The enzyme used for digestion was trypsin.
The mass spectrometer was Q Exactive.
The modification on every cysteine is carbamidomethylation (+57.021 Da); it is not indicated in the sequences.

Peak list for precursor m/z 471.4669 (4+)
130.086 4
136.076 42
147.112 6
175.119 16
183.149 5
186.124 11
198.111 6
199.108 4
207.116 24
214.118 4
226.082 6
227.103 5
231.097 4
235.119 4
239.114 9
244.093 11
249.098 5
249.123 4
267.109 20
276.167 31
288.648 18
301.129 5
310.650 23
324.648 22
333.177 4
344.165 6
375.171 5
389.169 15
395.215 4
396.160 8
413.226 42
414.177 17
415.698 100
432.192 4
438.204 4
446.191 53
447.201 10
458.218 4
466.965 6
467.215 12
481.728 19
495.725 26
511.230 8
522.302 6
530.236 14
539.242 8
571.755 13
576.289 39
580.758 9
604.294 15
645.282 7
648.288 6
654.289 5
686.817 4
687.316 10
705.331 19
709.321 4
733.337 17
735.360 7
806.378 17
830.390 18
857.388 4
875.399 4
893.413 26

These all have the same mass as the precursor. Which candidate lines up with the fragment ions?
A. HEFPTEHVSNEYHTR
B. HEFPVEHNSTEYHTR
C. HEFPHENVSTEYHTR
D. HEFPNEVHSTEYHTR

Option C. Matched ions (b and y): 13 for A, 18 for B, 21 for C and 19 for D.

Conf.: 99%
Assigned peaks: 136.08: immonium Y, 175.12: y1, 186.12: NV-CO internal, 198.11: y3-H2O^2, 207.12: y3^2, 214.12: NV internal, 226.08: EN-H2O internal, 231.10: TE internal, 235.12: PH internal, 239.11: a2, 244.09: EN internal, 249.10: b2-H2O, 267.11: b2, 276.17: y2, 288.65: y4^2, 301.13: YH internal, 324.65: b5^2, 344.17: y5-H2O^2, 389.17: b6^2, 395.22: y3-H2O, 413.23: y3, 414.18: b3, 438.20: y7-H2O^2, 446.19: b7^2, 458.22: y11^3, 466.97: p-H2O^4, 467.22: p-NH3^4, 495.73: b8^2, 511.23: b4, 530.24: b9-H2O^2, 539.24: b9^2, 576.29: y4, 580.76: b10-H2O^2, 645.28: b11-H2O^2, 648.29: b5, 654.29: b11^2, 686.82: y11^2, 687.32: y5-H2O, 705.33: y5, 806.38: y6, 875.40: y7-H2O, 893.41: y7